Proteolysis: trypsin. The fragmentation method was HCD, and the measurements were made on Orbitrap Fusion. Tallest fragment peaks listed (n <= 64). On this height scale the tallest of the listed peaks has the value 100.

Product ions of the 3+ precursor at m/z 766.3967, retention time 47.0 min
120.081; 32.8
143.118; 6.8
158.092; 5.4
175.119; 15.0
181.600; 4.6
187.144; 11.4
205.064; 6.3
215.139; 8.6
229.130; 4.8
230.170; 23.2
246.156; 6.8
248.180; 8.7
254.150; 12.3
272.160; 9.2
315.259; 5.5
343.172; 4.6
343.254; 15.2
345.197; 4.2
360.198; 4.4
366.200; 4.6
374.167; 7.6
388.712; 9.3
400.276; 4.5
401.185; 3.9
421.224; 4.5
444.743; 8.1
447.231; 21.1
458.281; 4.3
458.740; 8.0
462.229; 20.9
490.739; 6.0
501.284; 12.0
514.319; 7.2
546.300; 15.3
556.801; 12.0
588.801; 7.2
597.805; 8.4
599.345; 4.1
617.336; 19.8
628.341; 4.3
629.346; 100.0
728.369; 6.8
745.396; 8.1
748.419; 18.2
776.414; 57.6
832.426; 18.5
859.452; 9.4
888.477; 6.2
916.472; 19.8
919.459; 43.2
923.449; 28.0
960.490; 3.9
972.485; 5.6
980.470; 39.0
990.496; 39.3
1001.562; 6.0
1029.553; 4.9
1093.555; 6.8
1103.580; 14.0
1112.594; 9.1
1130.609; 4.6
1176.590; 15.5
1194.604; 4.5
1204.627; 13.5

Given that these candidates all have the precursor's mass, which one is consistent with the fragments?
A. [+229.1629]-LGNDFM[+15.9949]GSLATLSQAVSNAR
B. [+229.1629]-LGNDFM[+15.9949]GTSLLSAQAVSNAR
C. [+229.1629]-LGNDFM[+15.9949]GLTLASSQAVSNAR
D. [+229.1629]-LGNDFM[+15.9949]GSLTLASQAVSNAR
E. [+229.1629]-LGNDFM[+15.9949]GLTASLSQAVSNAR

C fits best. Matched b and y ions by option: 15 for A, 14 for B, 21 for C, 15 for D and 19 for E.

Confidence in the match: near certain
Assignments: 175.119 = y1, 246.156 = y2, 360.198 = y3, 447.231 = y4, 546.300 = y5, 617.336 = y6, 745.396 = y7, 832.426 = y8, 919.459 = y9, 990.496 = y10, 1103.580 = y11, 1204.627 = y12, 343.254 = b1, 400.276 = b2, 514.319 = b3, 629.346 = b4, 776.414 = b5, 923.449 = b6, 980.470 = b7, 1093.555 = b8, 1194.604 = b9, 158.092 = y1-NH3, 229.130 = y2-NH3, 343.172 = y3-NH3, 728.369 = y7-NH3, 972.485 = y10-H2O, 859.452 = b6-CH4SO, 916.472 = b7-CH4SO, 1029.553 = b8-CH4SO, 1130.609 = b9-CH4SO, 1176.590 = b9-H2O, 315.259 = a1, 748.419 = a5, 187.144 = int. LT-CO, 205.064 = int. M[+15.9949]G, 215.139 = int. LT, 254.150 = int. GLT-H2O, 272.160 = int. GLT, 374.167 = int. ASSQ, 120.081 = Imm-F, 230.170 = intact tag